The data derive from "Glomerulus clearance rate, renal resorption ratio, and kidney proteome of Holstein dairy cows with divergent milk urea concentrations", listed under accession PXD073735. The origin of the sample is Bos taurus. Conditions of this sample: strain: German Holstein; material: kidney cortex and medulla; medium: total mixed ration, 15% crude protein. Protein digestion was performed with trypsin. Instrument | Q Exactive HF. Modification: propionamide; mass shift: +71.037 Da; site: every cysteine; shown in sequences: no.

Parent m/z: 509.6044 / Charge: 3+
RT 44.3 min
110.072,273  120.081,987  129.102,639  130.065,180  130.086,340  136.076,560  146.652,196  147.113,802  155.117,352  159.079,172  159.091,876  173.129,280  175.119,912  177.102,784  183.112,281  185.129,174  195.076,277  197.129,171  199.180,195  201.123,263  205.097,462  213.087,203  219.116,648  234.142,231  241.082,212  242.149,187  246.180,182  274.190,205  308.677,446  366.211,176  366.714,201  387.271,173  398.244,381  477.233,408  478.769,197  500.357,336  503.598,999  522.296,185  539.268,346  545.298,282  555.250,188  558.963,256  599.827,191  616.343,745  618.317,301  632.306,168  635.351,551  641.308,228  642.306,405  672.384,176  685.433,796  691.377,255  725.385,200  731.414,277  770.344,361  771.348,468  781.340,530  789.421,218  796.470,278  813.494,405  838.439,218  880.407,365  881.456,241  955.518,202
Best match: QEASRPELPSWVK, 99%
Modified residues: none
Molecular formula: C68H107N19O21
Calculated mass: 1525.7889 Da
Precursor mass error: +1.6 ppm
Bonds covered: 6 of 12
Organism: Bos taurus
Precursor neutral mass: 1525.791 Da
Assigned peaks: 129.10 y1-H2O, 130.09 y1-NH3, 147.11 y1, 159.09 Imm-W, 241.08 b2-NH3, 246.18 y2, 308.68 y5++, 503.60 parent-H2O+++, 539.27 b10-H2O++, 555.25 b5-NH3, 599.83 y10++, 616.34 y5, 632.31 b11-H2O++, 635.35 y11++, 641.31 b11++, 781.34 b7-NH3, 955.52 y8